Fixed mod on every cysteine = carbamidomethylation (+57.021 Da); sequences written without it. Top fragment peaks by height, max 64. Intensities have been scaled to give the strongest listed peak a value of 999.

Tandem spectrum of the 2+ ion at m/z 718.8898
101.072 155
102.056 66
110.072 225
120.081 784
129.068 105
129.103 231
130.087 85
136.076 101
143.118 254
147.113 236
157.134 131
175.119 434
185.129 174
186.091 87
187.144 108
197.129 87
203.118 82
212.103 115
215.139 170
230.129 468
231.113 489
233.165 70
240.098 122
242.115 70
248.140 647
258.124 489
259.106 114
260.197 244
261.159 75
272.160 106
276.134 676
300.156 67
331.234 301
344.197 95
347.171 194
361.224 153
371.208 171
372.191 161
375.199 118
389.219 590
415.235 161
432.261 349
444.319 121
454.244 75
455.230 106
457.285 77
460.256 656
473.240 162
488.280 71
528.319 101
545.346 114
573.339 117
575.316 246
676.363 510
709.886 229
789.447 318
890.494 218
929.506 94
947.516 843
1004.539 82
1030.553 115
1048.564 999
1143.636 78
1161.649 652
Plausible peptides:
#1 QFLTGTLTSIAER	very high, 99%
Modified residues: none | Elemental formula: C63H105N17O21 | Precursor error: -1.4 ppm | Share of listed intensity explained: 64% | Residues whose order the peaks leave open: Q1-F2, A11-E12
Assigned peaks:
101.072 155 a1
102.056 66 imm(E)
110.072 225 unknown
120.081 784 imm(F)
129.068 105 unknown
129.103 231 unknown
130.087 85 unknown
136.076 101 unknown
143.118 254 unknown
147.113 236 unknown
157.134 131 internal IA-CO
175.119 434 y1
185.129 174 internal IA
186.091 87 unknown
187.144 108 internal LT-CO
197.129 87 internal LT-H2O
203.118 82 unknown
212.103 115 unknown
215.139 170 internal LT
230.129 468 unknown
231.113 489 unknown
233.165 70 internal FL-CO
240.098 122 unknown
242.115 70 unknown
248.140 647 a2
258.124 489 b2-H2O
259.106 114 b2-NH3
260.197 244 unknown
261.159 75 internal FL
272.160 106 internal LTG
276.134 676 b2
300.156 67 unknown
331.234 301 unknown
344.197 95 unknown
347.171 194 unknown
361.224 153 a3
371.208 171 b3-H2O
372.191 161 b3-NH3
375.199 118 y3
389.219 590 b3
415.235 161 unknown
432.261 349 unknown
444.319 121 unknown
454.244 75 unknown
455.230 106 unknown
457.285 77 unknown
460.256 656 unknown
473.240 162 b4-NH3
488.280 71 y4
528.319 101 unknown
545.346 114 unknown
573.339 117 unknown
575.316 246 y5
676.363 510 y6
709.886 229 precursor-H2O²⁺
789.447 318 y7
890.494 218 y8
929.506 94 y9-H2O
947.516 843 y9
1004.539 82 unknown
1030.553 115 y10-H2O
1048.564 999 y10
1143.636 78 y11-H2O
1161.649 652 y11

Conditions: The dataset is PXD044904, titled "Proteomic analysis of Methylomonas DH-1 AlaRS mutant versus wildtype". Source species: Methylomonas sp. The study asks why a single-point mutation (L219M) in alanyl-tRNA synthetase raises lactate tolerance in the methanotroph Methylomonas sp. DH-1. Whole-cell proteomes of strains carrying wild-type AlaRS or AlaRS L219M were compared under normal growth and lactate stress. Experimental condition: strain: DH-1; material: cells; medium: nitrate mineral salts medium with 20% methane. The digestion used trypsin. MS/MS on Q Exactive Plus, fragmentation by HCD.